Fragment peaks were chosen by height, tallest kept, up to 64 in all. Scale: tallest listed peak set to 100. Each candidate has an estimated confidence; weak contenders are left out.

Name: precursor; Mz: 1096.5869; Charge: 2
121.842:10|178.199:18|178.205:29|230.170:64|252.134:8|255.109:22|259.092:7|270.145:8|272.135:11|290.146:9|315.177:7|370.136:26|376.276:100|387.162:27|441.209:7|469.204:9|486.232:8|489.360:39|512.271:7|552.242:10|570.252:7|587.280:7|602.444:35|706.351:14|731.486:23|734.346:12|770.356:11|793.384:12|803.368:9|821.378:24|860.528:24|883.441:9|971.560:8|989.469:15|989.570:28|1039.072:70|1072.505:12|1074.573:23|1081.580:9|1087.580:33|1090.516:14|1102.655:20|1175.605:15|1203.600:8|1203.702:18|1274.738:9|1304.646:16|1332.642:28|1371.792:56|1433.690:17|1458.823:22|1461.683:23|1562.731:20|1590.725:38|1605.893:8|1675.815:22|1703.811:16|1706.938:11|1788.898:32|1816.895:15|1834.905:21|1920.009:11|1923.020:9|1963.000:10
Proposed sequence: DRDVTFSPATIEEELIK(+229.16)
Match probability: 0.99
Chemical formula: C94[13C]4H159N22[15N]O33; Calculated mass: 2191.1575 Da; Precursor error: +0.8 ppm; Share of listed intensity explained: 85%; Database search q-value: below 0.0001; Protein match: Mesencephalic astrocyte-derived neurotrophic factor (Manf, Q9CXI5); Order taken from the database: none
Fragment ions:
230.170 → intact tag
252.134 → internal PAT-H2O
255.109 → b2-NH3+
259.092 → internal EE
270.145 → internal PAT
272.135 → b2+
370.136 → b3-NH3+
376.276 → y1+
387.162 → b3+
469.204 → b4-NH3+
486.232 → b4+
489.360 → y2+
512.271 → internal PATIE
570.252 → b5-NH3+
587.280 → b5+
602.444 → y3+
706.351 → a6+
731.486 → y4+
734.346 → b6+
793.384 → a7+
803.368 → b7-H2O+
821.378 → b7+
860.528 → y5+
971.560 → y6-H2O+
989.469 → b9+
989.570 → y6+
1039.072 → y16++
1072.505 → b10-H2O+
1087.580 → prec-H2O++
1090.516 → b10+
1102.655 → y7+
1175.605 → a11+
1203.600 → b11+
1203.702 → y8+
1274.738 → y9+
1304.646 → a12+
1332.642 → b12+
1371.792 → y10+
1433.690 → a13+
1458.823 → y11+
1461.683 → b13+
1562.731 → a14+
1590.725 → b14+
1605.893 → y12+
1675.815 → a15+
1703.811 → b15+
1706.938 → y13+
1788.898 → a16+
1816.895 → b16+

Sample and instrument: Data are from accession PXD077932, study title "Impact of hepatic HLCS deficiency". Sample origin: Mus musculus. Experimental condition: run type: fraction series; material: liver; genotype: Hlcs floxed; time: 24 h fasted; tmt mix: eGFP-injected control and iCre-injected Hlcs liver knockout; fraction: 24. The digest was prepared with trypsin. Recorded with HCD fragmentation (instrument: Orbitrap Fusion Lumos).